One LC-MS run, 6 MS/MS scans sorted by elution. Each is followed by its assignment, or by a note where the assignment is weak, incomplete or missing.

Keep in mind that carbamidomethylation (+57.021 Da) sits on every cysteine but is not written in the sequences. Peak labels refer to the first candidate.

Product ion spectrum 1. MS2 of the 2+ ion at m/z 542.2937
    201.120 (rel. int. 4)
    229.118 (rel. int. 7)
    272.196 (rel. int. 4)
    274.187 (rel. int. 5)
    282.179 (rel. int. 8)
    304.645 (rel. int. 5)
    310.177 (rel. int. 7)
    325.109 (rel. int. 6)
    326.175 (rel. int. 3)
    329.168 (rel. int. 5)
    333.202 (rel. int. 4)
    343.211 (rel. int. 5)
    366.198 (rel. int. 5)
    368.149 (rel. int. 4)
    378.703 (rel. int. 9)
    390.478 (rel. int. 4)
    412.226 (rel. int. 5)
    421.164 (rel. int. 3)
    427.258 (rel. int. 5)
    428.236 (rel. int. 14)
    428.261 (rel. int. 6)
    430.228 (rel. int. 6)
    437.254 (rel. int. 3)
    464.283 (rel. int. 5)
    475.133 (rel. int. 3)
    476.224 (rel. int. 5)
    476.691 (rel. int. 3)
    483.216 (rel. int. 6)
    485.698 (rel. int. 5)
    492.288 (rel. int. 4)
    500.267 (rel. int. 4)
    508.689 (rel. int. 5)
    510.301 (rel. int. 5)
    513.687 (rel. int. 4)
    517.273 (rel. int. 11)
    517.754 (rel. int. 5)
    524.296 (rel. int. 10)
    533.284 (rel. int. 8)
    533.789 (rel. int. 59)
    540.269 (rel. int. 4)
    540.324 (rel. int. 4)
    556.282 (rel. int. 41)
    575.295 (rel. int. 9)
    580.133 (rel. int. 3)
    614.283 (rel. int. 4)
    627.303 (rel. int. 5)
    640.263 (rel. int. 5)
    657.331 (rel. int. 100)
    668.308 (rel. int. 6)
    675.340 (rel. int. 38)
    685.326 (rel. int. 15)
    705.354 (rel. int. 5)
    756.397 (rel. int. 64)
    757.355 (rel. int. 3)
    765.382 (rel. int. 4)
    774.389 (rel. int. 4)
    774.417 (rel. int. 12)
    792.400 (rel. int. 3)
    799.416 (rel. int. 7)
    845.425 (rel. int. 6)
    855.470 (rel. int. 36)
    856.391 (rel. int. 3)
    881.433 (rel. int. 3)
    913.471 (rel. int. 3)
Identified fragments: no assignments
Putative peptide: no confident match

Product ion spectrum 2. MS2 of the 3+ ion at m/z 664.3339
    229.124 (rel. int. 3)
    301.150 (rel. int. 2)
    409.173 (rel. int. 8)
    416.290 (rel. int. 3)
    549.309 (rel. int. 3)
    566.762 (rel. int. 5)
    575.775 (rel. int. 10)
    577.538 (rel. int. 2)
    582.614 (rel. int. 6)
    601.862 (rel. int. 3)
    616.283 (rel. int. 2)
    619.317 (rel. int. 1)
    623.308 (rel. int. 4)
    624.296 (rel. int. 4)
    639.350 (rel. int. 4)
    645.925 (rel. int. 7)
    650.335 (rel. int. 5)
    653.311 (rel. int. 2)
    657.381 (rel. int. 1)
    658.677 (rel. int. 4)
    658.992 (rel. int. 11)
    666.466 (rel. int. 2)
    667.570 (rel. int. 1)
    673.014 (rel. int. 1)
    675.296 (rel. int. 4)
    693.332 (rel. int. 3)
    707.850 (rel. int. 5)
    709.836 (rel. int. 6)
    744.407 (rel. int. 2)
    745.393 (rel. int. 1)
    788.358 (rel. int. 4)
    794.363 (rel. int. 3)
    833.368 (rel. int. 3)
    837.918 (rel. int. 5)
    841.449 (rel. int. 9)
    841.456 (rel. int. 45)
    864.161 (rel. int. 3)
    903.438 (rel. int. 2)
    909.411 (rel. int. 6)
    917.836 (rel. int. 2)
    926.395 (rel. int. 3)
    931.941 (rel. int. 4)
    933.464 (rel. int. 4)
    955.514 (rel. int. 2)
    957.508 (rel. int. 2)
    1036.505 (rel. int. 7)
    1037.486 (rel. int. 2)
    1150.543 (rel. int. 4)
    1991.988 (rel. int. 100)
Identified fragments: 744.407 y7, 841.456 y8, 955.514 y9, 650.335 y12 2+, 707.850 y13 2+, 903.438 y16 2+, 931.941 y17 2+, 301.150 b3, 1036.505 b9, 1150.543 b10, 575.775 b10 2+, 624.296 b11 2+, 788.358 b14 2+, 675.296 b6-NH3, 566.762 b10-H2O 2+
Putative peptide: KGDYLDTN[Deamidated]KNPDVNLGAR
Confidence: 0.70
Other candidates: KGDYLDTNKN[Deamidated]PDVNLGAR, 0.15

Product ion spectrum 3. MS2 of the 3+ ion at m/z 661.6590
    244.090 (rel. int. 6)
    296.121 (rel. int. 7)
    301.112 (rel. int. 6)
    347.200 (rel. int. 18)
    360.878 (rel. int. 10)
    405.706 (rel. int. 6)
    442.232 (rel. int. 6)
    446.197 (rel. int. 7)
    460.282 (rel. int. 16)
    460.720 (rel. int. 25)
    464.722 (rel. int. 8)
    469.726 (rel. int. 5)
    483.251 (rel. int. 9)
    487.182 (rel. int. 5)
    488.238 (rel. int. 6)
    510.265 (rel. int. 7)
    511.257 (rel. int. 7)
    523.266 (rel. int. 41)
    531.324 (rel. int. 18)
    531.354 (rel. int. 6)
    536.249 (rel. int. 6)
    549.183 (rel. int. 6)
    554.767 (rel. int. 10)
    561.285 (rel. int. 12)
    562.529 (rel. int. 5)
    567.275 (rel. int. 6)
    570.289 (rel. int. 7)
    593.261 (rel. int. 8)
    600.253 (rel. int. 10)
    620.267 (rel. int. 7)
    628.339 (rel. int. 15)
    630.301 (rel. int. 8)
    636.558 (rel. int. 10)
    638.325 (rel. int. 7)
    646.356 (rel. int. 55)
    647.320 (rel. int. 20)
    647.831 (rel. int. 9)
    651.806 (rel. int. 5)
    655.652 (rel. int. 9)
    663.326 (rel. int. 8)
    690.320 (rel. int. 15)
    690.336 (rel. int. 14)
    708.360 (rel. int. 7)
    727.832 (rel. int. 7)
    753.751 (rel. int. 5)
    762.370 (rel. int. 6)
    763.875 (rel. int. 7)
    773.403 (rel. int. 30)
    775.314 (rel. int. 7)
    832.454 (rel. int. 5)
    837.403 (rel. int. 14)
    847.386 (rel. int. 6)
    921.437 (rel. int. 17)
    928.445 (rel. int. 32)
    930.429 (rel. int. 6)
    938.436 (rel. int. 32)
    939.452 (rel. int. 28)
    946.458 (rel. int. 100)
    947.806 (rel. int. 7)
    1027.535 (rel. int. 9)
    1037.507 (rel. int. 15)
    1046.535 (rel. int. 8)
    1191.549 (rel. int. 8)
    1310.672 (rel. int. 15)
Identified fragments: 347.200 y3, 460.282 y4, 531.324 y5, 646.356 y6, 946.458 y9, 523.266 y10 2+, 647.320 y12 2+, 762.370 y14 2+, 561.285 b5, 690.336 b6, 837.403 b7, 938.436 b8, 469.726 b8 2+, 1037.507 b9, 628.339 y6-H2O, 928.445 y9-H2O, 464.722 y9-H2O 2+, 1027.535 y10-H2O, 638.325 y12-H2O 2+, 442.232 b4-H2O, 921.437 b8-NH3, 460.720 b8-H2O 2+, 510.265 b9-H2O 2+, 1191.549 b11-H2O, 655.652 parent-H2O 3+, 244.090 int(QD), 301.112 int(N[Deamidated]GQ)
Putative peptide: TKETTEFTVN[Deamidated]GQDALATR
Confidence: 0.90
Other candidates: TKETTEFTVNGQ[Deamidated]DALATR, 0.10
Intensity explained: 62%
Order not fixed by the main ion series: T1-T4, N10-Q12, A16-R18

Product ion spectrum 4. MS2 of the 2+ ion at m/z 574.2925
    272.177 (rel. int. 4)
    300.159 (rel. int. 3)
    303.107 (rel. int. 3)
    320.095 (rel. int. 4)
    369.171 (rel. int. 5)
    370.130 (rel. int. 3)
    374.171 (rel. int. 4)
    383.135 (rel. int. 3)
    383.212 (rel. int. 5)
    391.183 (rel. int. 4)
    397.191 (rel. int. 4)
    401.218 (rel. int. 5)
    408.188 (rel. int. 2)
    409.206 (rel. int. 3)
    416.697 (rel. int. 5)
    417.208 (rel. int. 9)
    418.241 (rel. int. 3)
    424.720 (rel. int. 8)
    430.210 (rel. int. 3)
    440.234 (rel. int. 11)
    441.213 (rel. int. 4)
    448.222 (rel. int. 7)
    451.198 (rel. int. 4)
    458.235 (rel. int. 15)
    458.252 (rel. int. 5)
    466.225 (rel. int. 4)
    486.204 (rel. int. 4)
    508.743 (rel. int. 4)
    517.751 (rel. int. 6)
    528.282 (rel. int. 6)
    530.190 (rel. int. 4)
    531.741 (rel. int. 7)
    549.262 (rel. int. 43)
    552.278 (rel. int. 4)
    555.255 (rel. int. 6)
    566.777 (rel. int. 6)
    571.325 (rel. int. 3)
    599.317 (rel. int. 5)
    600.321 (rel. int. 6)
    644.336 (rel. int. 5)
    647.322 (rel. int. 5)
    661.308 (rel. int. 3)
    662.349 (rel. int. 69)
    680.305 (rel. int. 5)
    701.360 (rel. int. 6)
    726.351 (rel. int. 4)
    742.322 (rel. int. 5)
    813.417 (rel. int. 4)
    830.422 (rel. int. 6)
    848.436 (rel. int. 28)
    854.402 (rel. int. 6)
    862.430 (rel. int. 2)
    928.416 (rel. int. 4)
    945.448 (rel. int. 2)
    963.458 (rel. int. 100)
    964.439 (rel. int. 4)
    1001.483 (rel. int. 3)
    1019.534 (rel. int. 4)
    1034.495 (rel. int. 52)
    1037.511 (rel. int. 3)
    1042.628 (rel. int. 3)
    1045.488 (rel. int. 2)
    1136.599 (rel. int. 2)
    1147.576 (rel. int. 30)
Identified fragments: 409.206 y3, 466.225 y4, 549.262 y5, 662.349 y6, 848.436 y7, 424.720 y7 2+, 963.458 y8, 1034.495 y9, 517.751 y9 2+, 300.159 b3, 599.317 b5, 854.402 b8, 1001.483 b9, 448.222 y4-H2O, 644.336 y6-H2O, 830.422 y7-H2O, 945.448 y8-H2O, 508.743 y9-H2O 2+, 571.325 a5, 1147.576 parent
Putative peptide: LADWLT[Dehydrated]GDFK
Confidence: 0.65
Other candidates: LADWLTGD[Dehydrated]FK, 0.20

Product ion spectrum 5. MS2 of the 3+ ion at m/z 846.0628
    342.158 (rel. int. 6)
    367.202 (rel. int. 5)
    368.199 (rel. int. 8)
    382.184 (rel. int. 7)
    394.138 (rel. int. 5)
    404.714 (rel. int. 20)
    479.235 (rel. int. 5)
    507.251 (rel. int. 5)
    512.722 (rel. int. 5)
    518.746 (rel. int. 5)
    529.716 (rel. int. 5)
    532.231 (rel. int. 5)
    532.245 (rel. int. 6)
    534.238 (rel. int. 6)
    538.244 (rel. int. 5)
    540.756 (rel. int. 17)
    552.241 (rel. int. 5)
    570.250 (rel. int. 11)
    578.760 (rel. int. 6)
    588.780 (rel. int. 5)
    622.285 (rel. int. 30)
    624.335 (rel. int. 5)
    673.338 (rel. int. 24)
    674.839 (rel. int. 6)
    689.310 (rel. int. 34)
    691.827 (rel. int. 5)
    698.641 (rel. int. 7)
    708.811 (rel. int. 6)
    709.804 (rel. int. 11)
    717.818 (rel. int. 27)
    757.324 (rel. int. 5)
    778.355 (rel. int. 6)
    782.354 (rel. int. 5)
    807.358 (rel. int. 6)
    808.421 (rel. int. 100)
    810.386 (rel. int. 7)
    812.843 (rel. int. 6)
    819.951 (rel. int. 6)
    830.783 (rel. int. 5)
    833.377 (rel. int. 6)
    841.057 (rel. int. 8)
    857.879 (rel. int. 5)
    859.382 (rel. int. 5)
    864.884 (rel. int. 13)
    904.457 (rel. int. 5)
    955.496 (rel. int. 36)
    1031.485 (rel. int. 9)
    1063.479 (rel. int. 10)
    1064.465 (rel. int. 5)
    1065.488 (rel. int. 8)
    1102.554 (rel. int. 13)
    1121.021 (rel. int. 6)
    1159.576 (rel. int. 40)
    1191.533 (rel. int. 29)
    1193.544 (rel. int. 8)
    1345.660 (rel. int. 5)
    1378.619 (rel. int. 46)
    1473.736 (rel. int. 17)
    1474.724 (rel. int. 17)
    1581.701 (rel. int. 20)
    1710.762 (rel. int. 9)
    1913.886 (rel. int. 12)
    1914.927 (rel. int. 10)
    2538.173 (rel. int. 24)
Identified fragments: 367.202 y3, 624.335 y6, 808.421 y8, 404.714 y8 2+, 955.496 y9, 1102.554 y10, 1159.576 y11, 1345.660 y12, 673.338 y12 2+, 1473.736 y13, 1914.927 y17, 1031.485 y18 2+, 622.285 b6, 1063.479 b10, 532.245 b10 2+, 1191.533 b11, 689.310 b12 2+, 717.818 b13 2+, 1581.701 b14, 864.884 b15 2+, 708.811 b13-H2O 2+, 782.354 b14-H2O 2+, 1710.762 b15-H2O, 538.244 int(WGFF), 570.250 int(PTNEQ)
Putative peptide: DGSSKFPTNEQWGFFPSASVGYK
Confidence: 0.90
Intensity explained: 61%
Order not fixed by the main ion series: D1-K5, P7-E10, P16-S17, A18-V20, G21-K23

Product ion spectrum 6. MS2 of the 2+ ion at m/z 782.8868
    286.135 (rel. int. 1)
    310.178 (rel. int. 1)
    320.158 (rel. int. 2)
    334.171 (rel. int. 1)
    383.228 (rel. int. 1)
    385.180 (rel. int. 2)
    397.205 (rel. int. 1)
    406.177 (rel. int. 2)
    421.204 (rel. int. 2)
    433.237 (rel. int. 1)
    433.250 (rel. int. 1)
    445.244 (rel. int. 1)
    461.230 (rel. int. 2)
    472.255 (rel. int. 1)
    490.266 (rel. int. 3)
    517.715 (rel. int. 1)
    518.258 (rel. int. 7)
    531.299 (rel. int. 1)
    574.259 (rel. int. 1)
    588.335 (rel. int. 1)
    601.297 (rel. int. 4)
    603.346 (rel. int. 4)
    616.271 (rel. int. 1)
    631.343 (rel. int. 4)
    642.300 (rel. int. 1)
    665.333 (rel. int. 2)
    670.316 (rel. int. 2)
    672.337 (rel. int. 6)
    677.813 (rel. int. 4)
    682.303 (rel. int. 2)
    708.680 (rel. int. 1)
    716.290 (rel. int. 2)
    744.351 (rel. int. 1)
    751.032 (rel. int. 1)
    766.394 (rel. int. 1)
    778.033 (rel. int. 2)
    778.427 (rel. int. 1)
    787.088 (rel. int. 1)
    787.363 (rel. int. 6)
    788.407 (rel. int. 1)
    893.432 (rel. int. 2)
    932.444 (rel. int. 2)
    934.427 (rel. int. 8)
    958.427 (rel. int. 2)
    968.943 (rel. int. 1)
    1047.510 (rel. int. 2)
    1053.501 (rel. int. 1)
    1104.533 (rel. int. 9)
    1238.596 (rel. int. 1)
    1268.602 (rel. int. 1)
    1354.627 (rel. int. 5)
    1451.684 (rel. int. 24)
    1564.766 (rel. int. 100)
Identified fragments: 310.178 y2, 397.205 y3, 601.297 y5, 672.337 y6, 787.363 y7, 934.427 y8, 1047.510 y9, 1104.533 y10, 1354.627 y12, 677.813 y12 2+, 1451.684 y13, 518.258 b5, 631.343 b6, 893.432 b8, 385.180 y7-H2O 2+, 490.266 a5, 603.346 a6, 1564.766 parent, 421.204 int(SYGL), 665.333 int(PSYGLF)
Putative peptide: LPSYGLFDAGFSYK
Confidence: 0.99
Intensity explained: 82%
Order not fixed by the main ion series: S3-Y4, G10-F11, Y13-K14

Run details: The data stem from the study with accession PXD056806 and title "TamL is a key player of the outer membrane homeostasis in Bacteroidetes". The sample originates from Flavobacterium johnsoniae. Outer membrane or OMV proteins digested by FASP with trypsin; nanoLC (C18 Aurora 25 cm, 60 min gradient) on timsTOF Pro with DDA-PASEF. The proteins had been digested by trypsin. Instrument = timsTOF Pro.